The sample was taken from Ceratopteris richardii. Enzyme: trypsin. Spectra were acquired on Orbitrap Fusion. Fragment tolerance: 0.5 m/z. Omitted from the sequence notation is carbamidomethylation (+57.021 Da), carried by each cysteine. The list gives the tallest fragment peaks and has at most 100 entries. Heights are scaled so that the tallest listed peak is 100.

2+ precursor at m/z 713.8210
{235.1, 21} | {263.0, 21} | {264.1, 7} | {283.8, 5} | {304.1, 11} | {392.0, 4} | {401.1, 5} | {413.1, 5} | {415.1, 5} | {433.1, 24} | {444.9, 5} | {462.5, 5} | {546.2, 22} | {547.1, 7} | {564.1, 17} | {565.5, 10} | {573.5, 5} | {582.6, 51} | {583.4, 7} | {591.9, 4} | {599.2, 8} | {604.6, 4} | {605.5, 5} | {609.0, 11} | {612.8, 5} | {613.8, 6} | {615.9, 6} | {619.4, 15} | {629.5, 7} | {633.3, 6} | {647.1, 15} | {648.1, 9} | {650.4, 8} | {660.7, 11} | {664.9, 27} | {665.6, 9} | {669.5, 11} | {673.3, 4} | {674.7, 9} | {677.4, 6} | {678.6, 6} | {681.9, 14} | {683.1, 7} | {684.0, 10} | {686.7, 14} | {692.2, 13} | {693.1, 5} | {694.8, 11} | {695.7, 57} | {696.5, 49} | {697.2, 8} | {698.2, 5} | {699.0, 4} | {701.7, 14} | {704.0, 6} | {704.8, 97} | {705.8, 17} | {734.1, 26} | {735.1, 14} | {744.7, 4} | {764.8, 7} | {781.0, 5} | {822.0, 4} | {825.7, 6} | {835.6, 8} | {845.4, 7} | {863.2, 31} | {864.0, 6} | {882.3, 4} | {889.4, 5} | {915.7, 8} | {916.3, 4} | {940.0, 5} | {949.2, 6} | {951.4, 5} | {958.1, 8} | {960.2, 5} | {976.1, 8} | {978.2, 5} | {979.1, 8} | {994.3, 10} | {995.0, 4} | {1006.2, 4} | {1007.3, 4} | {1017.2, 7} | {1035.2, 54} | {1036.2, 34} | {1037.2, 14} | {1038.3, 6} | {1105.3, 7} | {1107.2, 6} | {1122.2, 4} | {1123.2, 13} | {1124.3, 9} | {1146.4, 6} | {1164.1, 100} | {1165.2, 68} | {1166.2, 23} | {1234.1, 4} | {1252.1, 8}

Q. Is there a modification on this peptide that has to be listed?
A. No modification to report.

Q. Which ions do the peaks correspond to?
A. 235.1 -> a2; 263.0 -> b2; 304.1 -> y2; 392.0 -> b3; 415.1 -> y3-H2O; 433.1 -> y3; 546.2 -> y4; 547.1 -> y4 M+1; 564.1 -> b5; 582.6 -> y10(2+); 647.1 -> y5; 704.8 -> p-H2O(2+); 734.1 -> y6; 735.1 -> y6 M+1; 863.2 -> y7; 864.0 -> y7 M+1; 960.2 -> y8-H2O; 976.1 -> b9-H2O; 978.2 -> y8; 994.3 -> b9; 1017.2 -> y9-H2O; 1035.2 -> y9; 1036.2 -> y9 M+1; 1105.3 -> b10-H2O; 1123.2 -> b10; 1124.3 -> b10 M+1; 1146.4 -> y10-H2O; 1164.1 -> y10; 1165.2 -> y10 M+1

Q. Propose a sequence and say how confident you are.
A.
#1 YVEGDESTIEER (secure)

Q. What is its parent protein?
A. Peptidase M20 dimerisation domain-containing protein (KP509_20G072700, A0A8T2SJV2), residues 304 to 315 (not unique: other genes encoding it, 1).

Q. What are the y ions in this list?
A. y2, y3, y4, y5, y6, y7, y8, y9 and y10.

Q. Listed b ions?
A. b2, b3, b5, b9 and b10.

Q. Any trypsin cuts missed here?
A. The peptide contains none.